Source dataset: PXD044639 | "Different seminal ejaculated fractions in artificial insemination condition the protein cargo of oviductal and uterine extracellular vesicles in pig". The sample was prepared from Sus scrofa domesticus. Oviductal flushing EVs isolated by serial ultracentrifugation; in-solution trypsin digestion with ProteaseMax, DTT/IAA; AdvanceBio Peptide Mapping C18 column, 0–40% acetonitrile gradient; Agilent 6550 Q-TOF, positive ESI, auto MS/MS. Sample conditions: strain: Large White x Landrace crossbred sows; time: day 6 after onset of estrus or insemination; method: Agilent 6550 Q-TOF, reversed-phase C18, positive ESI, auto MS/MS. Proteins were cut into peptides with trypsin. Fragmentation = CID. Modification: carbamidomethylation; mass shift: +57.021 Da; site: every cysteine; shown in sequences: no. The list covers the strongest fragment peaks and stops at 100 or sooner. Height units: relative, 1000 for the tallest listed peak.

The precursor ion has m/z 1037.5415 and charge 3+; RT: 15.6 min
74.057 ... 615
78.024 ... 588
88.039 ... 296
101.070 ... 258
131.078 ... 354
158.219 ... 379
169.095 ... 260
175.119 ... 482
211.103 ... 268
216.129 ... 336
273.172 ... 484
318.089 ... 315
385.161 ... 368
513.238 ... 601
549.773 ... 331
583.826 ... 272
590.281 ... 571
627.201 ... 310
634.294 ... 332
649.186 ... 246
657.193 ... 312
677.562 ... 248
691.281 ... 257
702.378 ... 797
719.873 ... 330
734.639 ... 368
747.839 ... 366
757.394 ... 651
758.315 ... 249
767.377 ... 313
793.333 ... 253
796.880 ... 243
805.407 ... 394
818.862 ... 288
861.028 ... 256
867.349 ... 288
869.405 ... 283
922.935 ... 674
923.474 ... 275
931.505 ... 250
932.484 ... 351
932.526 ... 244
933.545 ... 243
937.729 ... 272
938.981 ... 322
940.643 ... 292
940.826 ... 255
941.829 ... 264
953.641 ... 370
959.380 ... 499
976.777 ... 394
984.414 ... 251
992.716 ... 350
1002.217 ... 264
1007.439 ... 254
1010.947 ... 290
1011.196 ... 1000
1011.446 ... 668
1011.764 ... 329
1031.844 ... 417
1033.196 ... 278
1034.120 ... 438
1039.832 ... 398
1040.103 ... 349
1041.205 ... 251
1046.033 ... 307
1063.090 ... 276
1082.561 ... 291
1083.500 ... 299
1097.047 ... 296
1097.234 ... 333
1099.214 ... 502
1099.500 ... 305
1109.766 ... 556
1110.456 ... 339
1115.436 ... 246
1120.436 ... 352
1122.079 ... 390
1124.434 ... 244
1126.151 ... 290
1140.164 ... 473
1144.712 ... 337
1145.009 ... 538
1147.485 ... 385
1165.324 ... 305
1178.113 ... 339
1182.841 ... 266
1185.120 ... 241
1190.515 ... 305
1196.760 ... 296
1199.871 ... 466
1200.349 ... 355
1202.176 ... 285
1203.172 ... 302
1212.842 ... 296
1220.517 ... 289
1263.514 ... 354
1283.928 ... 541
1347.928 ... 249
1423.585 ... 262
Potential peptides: not identified